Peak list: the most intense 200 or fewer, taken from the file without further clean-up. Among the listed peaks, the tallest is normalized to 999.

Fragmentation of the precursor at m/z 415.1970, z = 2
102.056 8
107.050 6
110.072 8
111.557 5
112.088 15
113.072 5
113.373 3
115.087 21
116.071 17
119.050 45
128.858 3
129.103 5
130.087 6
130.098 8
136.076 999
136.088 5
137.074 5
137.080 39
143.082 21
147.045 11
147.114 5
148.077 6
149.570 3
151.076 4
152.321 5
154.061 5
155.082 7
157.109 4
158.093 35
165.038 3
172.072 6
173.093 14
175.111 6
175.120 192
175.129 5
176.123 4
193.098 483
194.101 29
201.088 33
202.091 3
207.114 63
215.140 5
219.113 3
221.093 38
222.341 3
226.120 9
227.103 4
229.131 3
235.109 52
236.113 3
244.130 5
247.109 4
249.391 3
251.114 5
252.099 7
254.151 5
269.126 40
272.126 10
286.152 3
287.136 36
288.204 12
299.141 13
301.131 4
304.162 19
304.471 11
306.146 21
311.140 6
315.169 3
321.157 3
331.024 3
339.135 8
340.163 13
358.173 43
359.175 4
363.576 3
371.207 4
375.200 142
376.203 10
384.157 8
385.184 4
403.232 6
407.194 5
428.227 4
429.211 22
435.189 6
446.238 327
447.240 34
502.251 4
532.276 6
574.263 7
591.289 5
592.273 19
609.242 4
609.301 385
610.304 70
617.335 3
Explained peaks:
175.120,y1 +R
304.162,y2 +E
375.200,y3 +A
446.238,y4 +A
609.301,y5 +Y
221.093,b2 +GY
384.157,b3 +Y
157.109,y1-H2O
158.093,y1-NH3
286.152,y2-H2O
287.136,y2-NH3
358.173,y3-NH3
428.227,y4-H2O
429.211,y4-NH3
591.289,y5-H2O
592.273,y5-NH3
193.098,a2
115.087,internal AA-CO
143.082,internal AA
173.093,internal AE-CO
201.088,internal AE
207.114,internal YA-CO
235.109,internal YA
272.126,internal AAE
306.146,internal YAA
435.189,internal YAAE
102.056,imm E
112.088,imm R-NH3
136.076,imm Y
137.080,imm Y M+1
176.123,y1 M+1
194.101,a2 M+1
202.091,internal AE M+1
236.113,internal YA M+1
359.175,y3-NH3 M+1
376.203,y3 M+1
447.240,y4 M+1
610.304,y5 M+1
Candidate: GYYAAER [0.99]
Modified residues: none; Formula: C37H52N10O12; Theoretical neutral mass: 828.3766 Da; Error: +3.4 ppm; Explained intensity: 89%; Cleavages seen: 5 of 6; Protein's organism: Dolichospermum flos-aquae; Order not fixed by the main ion series: G1-Y2

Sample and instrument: The biological source of the sample is Dolichospermum flos-aquae 04-10. Proteins were proteolysed with trypsin. Run on Q Exactive HF, fragmented with HCD.